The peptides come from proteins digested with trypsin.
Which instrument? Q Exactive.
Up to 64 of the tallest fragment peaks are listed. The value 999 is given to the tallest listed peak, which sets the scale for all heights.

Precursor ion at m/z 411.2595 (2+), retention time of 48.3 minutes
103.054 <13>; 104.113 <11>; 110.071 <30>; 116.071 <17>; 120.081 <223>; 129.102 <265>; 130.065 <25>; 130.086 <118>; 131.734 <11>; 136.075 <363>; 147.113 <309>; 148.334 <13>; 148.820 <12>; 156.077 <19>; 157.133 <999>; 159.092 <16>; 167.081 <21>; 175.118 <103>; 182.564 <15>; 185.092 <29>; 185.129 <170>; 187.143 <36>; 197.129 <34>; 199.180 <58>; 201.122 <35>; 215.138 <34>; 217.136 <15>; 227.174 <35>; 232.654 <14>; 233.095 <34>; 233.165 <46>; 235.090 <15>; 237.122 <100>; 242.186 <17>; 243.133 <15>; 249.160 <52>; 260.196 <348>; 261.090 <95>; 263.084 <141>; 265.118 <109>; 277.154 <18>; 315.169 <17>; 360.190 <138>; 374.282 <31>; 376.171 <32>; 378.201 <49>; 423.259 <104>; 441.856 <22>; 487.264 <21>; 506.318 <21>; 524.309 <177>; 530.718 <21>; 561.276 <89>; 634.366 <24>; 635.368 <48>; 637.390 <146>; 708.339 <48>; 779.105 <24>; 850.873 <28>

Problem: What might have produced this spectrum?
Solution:
#1 ALITYLK - 0.99

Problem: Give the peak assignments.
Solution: 157.133 is a2; 136.075 is imm Y; 260.196 is y2; 147.113 is y1; 129.102 is y1-H2O; 524.309 is y4; 185.129 is b2; 637.390 is y5; 360.190 is internal ITY-H2O; 130.086 is y1-NH3; 265.118 is internal TY; 423.259 is y3; 237.122 is internal TY-CO; 199.180 is internal LI-CO; 249.160 is internal YL-CO; 378.201 is internal ITY; 187.143 is internal IT-CO; 227.174 is internal LI; 197.129 is internal IT-H2O; 215.138 is internal IT; 277.154 is internal YL; 242.186 is y2-H2O

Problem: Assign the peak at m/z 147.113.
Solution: The peak at m/z 147.113 is assigned to y1, which represents the last residue (K), charge 1+.

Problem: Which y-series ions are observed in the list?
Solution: y1, y2, y3, y4 and y5.

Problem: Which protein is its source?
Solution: DUF2004 domain-containing protein (HMPREF9195_01768, A0AA87TEB7, Treponema medium), residues 68 to 74.

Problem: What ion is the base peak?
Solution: The m/z 157.133 peak is a2, meaning the first 2 residues (AL), charge 1+, minus CO.